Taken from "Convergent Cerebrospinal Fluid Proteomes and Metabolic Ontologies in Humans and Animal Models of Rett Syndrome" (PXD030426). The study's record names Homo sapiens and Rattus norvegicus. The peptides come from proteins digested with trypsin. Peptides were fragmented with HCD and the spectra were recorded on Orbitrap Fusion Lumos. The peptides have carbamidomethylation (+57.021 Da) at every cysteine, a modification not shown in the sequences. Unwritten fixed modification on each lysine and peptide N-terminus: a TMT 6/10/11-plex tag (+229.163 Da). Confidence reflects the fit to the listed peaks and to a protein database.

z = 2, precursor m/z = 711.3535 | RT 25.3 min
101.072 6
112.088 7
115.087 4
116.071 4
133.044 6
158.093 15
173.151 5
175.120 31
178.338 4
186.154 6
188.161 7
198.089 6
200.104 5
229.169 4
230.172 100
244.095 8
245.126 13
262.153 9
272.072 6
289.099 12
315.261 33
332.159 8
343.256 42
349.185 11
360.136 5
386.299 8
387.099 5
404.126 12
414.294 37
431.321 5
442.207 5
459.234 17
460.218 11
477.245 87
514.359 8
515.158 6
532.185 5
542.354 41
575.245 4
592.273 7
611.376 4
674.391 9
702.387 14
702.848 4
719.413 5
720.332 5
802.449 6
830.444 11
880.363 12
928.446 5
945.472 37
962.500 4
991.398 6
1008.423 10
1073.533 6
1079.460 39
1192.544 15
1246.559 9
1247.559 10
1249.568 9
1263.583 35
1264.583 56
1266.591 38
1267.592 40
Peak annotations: 175.120 is y1 | 262.153 is y2 | 349.185 is y3 | 477.245 is y4 | 592.273 is y5 | 720.332 is y6 | 880.363 is y7 | 1008.423 is y8 | 1079.460 is y9 | 343.256 is b1 | 414.294 is b2 | 542.354 is b3 | 702.387 is b4 | 830.444 is b5 | 945.472 is b6 | 1073.533 is b7 | 158.093 is y1-NH3 | 245.126 is y2-NH3 | 332.159 is y3-NH3 | 459.234 is y4-H2O | 460.218 is y4-NH3 | 575.245 is y5-NH3 | 991.398 is y8-NH3 | 928.446 is b6-NH3 | 315.261 is a1 | 386.299 is a2 | 514.359 is a3 | 674.391 is a4 | 802.449 is a5 | 702.848 is precursor-NH3++ | 200.104 is internal AQ | 244.095 is internal QD | 289.099 is internal QC | 360.136 is internal AQC | 404.126 is internal CQD | 532.185 is internal QCQD | 101.072 is imm. Q | 112.088 is imm. R-NH3 | 133.044 is imm. C(cam) | 230.172 is whole tag
Possible peptides: {"LAQCQDQSSR": "firm"}
PTMs: only the fixed ones | Elemental formula: C53[13C]4H97N18[15N]O21S | Calculated monoisotopic mass: 1420.6932 Da | Cleavages seen: 9 of 9 | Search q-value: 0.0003 | Residues the ladder does not order: none